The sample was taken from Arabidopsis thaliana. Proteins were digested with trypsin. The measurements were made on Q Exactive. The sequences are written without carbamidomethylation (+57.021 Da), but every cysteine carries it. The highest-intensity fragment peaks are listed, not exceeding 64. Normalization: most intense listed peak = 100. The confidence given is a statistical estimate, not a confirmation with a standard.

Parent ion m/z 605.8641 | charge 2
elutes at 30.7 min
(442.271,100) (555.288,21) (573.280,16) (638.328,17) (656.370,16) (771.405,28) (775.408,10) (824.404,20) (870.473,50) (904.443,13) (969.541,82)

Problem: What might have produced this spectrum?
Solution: LKVVDVDPGLR
Conf.: 0.99

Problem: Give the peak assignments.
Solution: 442.271 (y4), 656.370 (y6), 771.405 (y7), 870.473 (y8), 969.541 (y9)

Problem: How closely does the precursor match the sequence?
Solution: Calculated m/z: 605.8613; error: +4.6 ppm.

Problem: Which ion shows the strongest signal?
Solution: The peak at m/z 442.271 is y4: the last 4 residues (PGLR), charge 1+.

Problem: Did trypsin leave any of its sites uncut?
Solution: The sequence shows 1: after K2.